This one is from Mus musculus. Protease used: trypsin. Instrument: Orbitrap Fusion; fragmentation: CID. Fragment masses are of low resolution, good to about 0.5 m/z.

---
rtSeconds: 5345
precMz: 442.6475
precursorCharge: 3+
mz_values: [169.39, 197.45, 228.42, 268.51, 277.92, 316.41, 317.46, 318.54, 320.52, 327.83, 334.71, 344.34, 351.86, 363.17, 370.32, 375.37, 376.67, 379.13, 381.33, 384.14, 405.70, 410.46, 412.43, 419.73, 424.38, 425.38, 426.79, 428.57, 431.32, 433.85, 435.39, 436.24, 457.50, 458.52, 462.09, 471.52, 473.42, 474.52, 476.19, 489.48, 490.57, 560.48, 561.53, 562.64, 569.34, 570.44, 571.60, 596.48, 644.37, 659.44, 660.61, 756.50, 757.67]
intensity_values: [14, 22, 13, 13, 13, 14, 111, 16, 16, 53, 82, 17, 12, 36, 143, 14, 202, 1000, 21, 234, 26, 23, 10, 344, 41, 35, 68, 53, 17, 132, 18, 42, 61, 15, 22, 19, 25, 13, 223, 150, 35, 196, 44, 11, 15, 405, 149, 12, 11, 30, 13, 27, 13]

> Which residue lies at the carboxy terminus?
K = lysine.

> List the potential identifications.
{"VK[TMT6plex]IPVAIK[TMT6plex]": "99%"}

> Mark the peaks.
b(4)^2 = 334.71, y(5)^2 = 379.13, b(5)^2 = 384.14, b(6)^2 = 419.73, b(2) = 457.50, b(2)+i = 458.52, b(7)^2 = 476.19, y(2) = 489.48, y(2)+i = 490.57, y(3) = 560.48, y(3)+i = 561.53, b(3) = 570.44, b(3)+i = 571.60, y(4) = 659.44, y(4)+i = 660.61, y(5) = 756.50, y(5)+i = 757.67

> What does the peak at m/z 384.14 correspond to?
Assignment for m/z 384.14: b(5)^2, i.e. the first 5 residues (VKIPV), charge 2+.

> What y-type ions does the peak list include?
y2, y3, y4 and y5.